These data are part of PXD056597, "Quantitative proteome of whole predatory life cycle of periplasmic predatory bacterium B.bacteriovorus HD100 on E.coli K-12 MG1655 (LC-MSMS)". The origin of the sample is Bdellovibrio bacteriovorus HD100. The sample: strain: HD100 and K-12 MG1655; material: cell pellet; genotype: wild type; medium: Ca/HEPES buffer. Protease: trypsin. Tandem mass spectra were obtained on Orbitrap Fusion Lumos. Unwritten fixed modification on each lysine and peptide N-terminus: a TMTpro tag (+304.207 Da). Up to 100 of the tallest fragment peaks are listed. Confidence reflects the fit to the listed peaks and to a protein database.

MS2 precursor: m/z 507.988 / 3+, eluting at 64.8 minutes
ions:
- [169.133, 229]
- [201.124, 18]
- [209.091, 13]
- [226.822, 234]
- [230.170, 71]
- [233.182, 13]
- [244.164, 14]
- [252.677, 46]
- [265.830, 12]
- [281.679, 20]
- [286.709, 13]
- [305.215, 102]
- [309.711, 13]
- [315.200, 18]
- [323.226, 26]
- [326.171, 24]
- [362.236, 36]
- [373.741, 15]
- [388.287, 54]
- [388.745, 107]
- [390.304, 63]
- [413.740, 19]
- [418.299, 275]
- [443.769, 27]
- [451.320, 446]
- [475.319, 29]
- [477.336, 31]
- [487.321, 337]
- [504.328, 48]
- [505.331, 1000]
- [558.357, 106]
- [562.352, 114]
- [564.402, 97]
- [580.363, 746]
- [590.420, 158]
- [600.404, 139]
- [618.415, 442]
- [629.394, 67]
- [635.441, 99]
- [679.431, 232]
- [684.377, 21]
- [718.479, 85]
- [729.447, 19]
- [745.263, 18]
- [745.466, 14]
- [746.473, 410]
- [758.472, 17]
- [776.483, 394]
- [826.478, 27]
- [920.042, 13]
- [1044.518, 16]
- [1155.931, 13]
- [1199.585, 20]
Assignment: LSIQPVEK [very high]
Chemical formula: C57[13C]14H122N12[15N]4O19 | Theoretical neutral mass: 1520.9423 Da | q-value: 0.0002 | Order not fixed by the main ion series: none
Explained peaks: 505.331 = b2+, 580.363 = y2+, 451.320 = y1+, 618.415 = b3+, 746.473 = b4+, 776.483 = y4+, 487.321 = b2-H2O+, 418.299 = b1+, 679.431 = y3+, 590.420 = a3+, 600.404 = b3-H2O+, 562.352 = y2-H2O+, 388.745 = y4++, 305.215 = cleaved tag, 718.479 = a4+, 390.304 = a1+, 477.336 = a2+, 443.769 = y5-H2O++, 326.171 = internal PVE, 281.679 = y2-H2O++, 729.447 = b4-NH3+, 201.124 = internal SI, 758.472 = y4-H2O+